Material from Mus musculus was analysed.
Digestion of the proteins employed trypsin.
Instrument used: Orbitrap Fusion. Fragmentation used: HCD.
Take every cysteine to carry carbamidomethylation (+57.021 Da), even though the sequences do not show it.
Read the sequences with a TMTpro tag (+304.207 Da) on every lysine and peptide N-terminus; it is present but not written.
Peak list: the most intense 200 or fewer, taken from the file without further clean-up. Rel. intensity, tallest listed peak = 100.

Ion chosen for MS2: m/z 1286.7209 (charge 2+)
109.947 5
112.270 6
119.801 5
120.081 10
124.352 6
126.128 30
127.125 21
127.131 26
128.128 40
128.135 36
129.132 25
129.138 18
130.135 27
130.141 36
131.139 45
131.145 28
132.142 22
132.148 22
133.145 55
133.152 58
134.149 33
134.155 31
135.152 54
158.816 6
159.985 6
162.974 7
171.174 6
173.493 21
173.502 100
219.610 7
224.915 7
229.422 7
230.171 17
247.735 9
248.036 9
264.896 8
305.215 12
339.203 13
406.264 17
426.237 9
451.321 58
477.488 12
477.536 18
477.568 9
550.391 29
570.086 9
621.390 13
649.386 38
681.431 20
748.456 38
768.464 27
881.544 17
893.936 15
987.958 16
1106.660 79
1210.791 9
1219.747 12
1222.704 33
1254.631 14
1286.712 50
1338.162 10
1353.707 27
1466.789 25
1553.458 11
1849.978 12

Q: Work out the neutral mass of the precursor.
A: The m/z less the proton mass (1.00728), all multiplied by 2, is 2571.427 Da.

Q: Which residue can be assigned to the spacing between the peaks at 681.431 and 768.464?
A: Peak-to-peak difference 87.033; matches serine (S), residue mass 87.032.

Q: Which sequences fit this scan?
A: TSGVVTSCTGVLPQLSMVK
Confidence in the match: confident

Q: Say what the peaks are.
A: 1106.660 (y7), 133.152 (reporter), 451.321 (y1), 133.145 (reporter), 135.152 (reporter), 131.139 (reporter), 128.128 (reporter), 748.456 (b5), 649.386 (b4), 128.135 (reporter), 130.141 (reporter), 134.149 (reporter), 134.155 (reporter), 126.128 (reporter), 550.391 (y2), 131.145 (reporter), 1353.707 (b11), 768.464 (y4), 130.135 (reporter), 127.131 (reporter), 1466.789 (b12), 129.132 (reporter), 132.142 (reporter), 132.148 (reporter), 127.125 (reporter), 681.431 (y3), 129.138 (reporter), 881.544 (y5), 406.264 (b1), 1254.631 (b10), 339.203 (internal-LPQ), 621.390 (a4), 305.215 (whole tag), 1219.747 (y8), 426.237 (internal-PQLS)

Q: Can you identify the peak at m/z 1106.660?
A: The ion y7 gives the peak at m/z 1106.660; it corresponds to the last 7 residues (PQLSMVK), charge 1+.

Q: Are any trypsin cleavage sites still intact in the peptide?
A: No.